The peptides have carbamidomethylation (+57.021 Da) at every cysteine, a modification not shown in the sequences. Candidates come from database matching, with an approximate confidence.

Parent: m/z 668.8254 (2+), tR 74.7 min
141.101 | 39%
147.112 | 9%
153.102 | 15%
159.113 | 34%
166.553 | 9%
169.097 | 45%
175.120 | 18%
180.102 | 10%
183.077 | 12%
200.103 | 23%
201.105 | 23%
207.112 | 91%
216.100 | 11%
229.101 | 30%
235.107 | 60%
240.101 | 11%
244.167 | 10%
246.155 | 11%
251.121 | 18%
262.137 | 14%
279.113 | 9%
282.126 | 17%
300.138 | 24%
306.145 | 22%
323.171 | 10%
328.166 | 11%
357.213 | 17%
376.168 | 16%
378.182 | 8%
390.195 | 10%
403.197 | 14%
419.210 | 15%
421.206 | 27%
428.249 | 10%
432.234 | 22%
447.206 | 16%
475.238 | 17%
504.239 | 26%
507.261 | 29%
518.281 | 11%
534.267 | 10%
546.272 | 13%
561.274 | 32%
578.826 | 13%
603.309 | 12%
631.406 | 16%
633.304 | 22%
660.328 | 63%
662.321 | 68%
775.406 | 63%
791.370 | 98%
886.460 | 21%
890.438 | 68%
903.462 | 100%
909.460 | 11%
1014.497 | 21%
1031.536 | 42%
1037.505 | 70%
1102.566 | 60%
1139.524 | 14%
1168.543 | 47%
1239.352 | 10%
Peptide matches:
  APMFVMGVNQDK (confidence 99%)
Theoretical neutral mass: 1335.6315 Da
Assignments:
141.101  a2+
147.112  y1+
169.097  b2+
262.137  y2+
282.126  b3-H2O+
300.138  b3+
376.168  int. PMF
378.182  int. MFV
390.195  y3+
419.210  a4+
447.206  b4+
475.238  int. PMFV
504.239  y4+
518.281  a5+
546.272  b5+
603.309  y5+
633.304  y11++
660.328  y6+
791.370  y7+
890.438  y8+
1037.505  y9+
1168.543  y10+

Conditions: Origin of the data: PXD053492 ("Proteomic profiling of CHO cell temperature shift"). Species: Cricetulus griseus. Conditions of this sample: strain: CHO-K1 (monoclonal antibody producing); material: cells; medium: SFM-II; treatment: 37 °C (no shift). Proteins were proteolysed with trypsin. Peptides were fragmented with HCD and the spectra were recorded on Orbitrap Eclipse.